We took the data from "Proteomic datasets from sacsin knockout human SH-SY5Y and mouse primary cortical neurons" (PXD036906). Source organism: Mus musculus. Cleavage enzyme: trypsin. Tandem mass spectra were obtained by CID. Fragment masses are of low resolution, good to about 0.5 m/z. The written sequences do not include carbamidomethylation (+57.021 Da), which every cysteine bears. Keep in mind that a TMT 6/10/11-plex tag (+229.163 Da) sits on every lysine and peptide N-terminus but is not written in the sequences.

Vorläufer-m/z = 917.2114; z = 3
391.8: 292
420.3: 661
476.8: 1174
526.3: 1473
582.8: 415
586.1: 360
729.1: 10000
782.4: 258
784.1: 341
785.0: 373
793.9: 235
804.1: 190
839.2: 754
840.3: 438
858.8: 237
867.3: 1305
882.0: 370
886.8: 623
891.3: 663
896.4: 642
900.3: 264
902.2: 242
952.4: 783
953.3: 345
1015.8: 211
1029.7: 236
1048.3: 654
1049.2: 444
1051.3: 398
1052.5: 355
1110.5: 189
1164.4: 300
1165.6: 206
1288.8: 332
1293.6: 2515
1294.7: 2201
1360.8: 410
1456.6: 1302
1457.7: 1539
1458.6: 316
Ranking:
1. EVAGPVGLVLEPPTLPLHQALTLR, probability 90%
Mods: only the fixed ones | Molecular formula: C124[13C]4H214N31[15N]O34 | Calculated monoisotopic mass: 2748.6105 Da | Share of listed intensity explained: 69% | Bonds covered: 8 of 23 | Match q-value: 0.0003 | Protein's organism: Mus musculus | Observed mass: 2748.612 Da | Order taken from the database: E1-G4, P5-V6, P12-L15, P16-R24
Marked peaks:
y9 1048.3
y13 1456.6
y13++ 729.1
b4 586.1
b6 782.4
b7 839.2
b8 952.4
b8++ 476.8
b9 1051.3
b9++ 526.3
b10 1164.4
b11 1293.6
b7 isotope 840.3
b8 isotope 953.3
y9 isotope 1049.2
b10 isotope 1165.6
b11 isotope 1294.7